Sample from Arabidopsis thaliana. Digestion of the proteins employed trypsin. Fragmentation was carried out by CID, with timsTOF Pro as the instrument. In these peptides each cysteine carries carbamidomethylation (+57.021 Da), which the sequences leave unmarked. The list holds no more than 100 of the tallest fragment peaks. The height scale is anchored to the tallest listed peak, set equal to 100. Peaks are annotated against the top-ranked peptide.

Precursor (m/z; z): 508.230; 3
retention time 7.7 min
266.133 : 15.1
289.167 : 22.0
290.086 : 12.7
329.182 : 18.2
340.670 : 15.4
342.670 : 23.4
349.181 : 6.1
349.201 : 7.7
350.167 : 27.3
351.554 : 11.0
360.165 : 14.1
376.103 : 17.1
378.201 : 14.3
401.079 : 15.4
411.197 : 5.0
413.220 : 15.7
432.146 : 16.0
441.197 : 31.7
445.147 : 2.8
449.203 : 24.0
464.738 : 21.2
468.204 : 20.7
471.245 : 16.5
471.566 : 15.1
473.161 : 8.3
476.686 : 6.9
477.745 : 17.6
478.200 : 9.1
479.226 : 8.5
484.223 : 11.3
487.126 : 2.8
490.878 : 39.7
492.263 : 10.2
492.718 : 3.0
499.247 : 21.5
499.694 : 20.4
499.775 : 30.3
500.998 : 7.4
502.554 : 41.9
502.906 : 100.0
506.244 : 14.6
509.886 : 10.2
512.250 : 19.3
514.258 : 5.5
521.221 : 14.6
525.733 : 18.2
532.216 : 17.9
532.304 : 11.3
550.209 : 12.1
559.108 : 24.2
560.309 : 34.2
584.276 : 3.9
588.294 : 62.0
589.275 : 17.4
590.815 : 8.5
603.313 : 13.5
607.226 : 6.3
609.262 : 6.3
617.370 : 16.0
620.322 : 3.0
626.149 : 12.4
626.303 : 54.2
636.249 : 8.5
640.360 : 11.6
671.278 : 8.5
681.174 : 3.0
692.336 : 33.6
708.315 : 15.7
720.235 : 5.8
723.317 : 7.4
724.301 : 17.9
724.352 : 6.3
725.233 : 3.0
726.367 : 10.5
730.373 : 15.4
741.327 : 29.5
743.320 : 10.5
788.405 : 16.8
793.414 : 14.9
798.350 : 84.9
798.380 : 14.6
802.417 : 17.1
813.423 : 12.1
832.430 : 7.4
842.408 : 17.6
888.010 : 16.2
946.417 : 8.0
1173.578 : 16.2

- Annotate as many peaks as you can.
  349.181: y3 +SSR
512.250: y4 +Y
626.303: y5 +N
741.327: y6 +D
798.350: y7 +G
468.204: y8 2+ +H
588.294: b5
449.203: b8 2+ +HGD
609.262: y5-NH3
723.317: y6-H2O
724.301: y6-NH3
360.165: b3-NH3
708.315: b6-NH3
349.201: a3
502.554: precursor-NH3 3+

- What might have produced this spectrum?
  1. GRYPNHGDNYSSR (0.99)

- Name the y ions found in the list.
  y3, y4, y5, y6, y7 and y8.

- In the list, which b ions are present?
  b5 and b8.

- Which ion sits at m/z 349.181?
  The ion at m/z 349.181 is y3, corresponding to the last 3 residues (SSR), charge 1+.

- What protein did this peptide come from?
  CCHC-type domain-containing protein (C24_LOCUS16492, A0A5S9XNB9), residues 492 to 504 (shared; other genes: 4).